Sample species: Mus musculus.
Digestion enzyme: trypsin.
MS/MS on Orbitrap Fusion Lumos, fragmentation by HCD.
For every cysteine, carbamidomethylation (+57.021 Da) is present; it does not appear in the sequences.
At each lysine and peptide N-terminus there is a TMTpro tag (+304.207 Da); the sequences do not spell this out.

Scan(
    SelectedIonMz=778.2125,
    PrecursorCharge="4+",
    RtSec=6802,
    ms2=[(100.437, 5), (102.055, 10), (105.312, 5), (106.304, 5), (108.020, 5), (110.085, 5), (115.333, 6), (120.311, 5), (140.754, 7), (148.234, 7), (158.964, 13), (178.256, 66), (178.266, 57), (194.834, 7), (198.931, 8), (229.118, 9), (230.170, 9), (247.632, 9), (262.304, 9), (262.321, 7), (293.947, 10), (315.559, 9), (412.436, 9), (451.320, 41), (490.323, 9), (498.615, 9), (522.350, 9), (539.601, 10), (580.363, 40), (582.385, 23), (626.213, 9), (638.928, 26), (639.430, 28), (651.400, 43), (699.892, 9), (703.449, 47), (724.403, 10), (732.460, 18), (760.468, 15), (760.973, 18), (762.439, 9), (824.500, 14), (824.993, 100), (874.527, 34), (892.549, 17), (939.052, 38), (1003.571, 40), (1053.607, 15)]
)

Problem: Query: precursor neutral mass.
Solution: 3108.821 Da = 4 × (m/z − 1.00728).

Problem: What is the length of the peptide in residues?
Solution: 20 amino acid residues.

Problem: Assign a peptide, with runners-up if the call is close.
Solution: KLEALLQ[+0.9840]GGEVEEVILQAEK
P(correct): 98%

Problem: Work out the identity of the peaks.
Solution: b10++ 824.993 | b7++ 703.449 | y3 651.400 | y1 451.320 | y2 580.363 | b13++ 1003.571 | b12++ 939.052 | b11++ 874.527 | b6++ isotope 639.430 | b6++ 638.928 | b5++ 582.385 | b9++ isotope 760.973 | y5 892.549 | b9++ 760.468 | imm(E) 102.055 | EV internal 229.118 | b3++ 490.323 | y4-NH3 762.439